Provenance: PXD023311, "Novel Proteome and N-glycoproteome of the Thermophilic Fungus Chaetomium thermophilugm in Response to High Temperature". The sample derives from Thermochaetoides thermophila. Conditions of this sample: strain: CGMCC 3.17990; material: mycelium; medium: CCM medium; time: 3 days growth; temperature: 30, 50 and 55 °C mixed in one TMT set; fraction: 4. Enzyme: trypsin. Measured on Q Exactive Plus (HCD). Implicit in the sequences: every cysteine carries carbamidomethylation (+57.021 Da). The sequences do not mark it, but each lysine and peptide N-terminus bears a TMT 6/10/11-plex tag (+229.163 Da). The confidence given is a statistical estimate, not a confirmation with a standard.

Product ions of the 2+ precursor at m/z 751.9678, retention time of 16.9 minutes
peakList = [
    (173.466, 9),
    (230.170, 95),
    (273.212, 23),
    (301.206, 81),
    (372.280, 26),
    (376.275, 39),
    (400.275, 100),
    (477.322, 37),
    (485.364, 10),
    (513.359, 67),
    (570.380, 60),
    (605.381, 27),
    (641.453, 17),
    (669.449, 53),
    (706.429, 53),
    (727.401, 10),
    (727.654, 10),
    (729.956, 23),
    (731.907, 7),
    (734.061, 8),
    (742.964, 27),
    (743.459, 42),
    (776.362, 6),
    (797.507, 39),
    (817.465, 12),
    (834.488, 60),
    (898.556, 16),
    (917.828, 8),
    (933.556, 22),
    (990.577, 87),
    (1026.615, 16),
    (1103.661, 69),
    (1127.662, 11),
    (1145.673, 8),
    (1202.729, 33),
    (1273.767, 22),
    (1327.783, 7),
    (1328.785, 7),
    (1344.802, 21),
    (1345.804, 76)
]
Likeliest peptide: AVLGVQTQTK, almost certain, 99%
Intensity explained: 83% | Bond coverage: 9 of 9 | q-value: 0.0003 | Protein: Squalene monooxygenase (CTHT_0032780, G0S5A1) | Residues: 172-181
Peak assignments:
230.170,cleaved tag
273.212,a1
301.206,b1
372.280,a2
376.275,y1
400.275,b2
477.322,y2
485.364,a3
513.359,b3
570.380,b4
605.381,y3
641.453,a5
669.449,b5
706.429,y4
742.964,p-H2O++
743.459,p-NH3++
797.507,b6
817.465,y5-NH3
834.488,y5
898.556,b7
933.556,y6
990.577,y7
1026.615,b8
1103.661,y8
1127.662,b9
1202.729,y9